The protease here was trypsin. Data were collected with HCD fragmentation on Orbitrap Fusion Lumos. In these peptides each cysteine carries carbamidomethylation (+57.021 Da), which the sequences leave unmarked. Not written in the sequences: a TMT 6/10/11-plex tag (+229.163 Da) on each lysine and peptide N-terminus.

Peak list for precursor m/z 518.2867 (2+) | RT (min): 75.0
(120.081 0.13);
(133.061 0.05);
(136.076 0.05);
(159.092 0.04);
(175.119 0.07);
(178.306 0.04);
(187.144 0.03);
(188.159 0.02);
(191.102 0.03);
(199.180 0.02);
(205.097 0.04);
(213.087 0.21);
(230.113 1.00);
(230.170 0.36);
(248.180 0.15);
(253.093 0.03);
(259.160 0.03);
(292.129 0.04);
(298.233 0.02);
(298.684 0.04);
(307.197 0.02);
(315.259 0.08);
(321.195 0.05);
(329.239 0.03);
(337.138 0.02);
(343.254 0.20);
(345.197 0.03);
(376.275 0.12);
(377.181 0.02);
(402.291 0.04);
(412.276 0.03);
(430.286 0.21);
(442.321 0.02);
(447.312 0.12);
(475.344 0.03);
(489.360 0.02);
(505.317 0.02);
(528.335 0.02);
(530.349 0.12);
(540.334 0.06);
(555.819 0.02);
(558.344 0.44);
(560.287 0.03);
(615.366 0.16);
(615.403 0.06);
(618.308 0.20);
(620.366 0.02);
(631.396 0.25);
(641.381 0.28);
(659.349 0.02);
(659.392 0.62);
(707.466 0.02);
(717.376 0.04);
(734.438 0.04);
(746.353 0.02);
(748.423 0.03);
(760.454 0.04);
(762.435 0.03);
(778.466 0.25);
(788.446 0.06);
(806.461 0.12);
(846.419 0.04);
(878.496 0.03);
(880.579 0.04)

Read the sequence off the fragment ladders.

The neutral mass is 1034.559 Da for the 2+ precursor at m/z 518.2867.

y series | from C-terminus | start H2O + H+ (19.018):
y1 133.061: +114.043 = N
y2 230.113: +97.052 = P
y3 377.181: +147.068 = F
From the final y ion to the whole peptide (MH+): 658.39 = a gap, left open

b ladder, starting at 1.007 for a proton, read from the N-terminus:
b1 343.254: +342.247 = L/I with the terminal +229.16
b2 430.286: +87.032 = S
b3 558.344: +128.058 = Q
b4 659.392: +101.048 = T
b5 806.461: +147.069 = F
From the final b ion to the whole peptide (MH+ minus water): 211.09 = perhaps N + P (order unknown)

LSQTFPN matches; calculated mass 1034.560 Da. These steps cannot tell L from I.

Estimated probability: 0.99
Fragment ions:
120.08  imm F
133.06  y1
213.09  y2-17
230.11  y2
230.17  whole tag
315.26  a1
343.25  b1
377.18  y3
402.29  a2
412.28  b2-18
430.29  b2
530.35  a3
540.33  b3-18
558.34  b3
631.40  a4
641.38  b4-18
659.39  b4
778.47  a5
788.45  b5-18
806.46  b5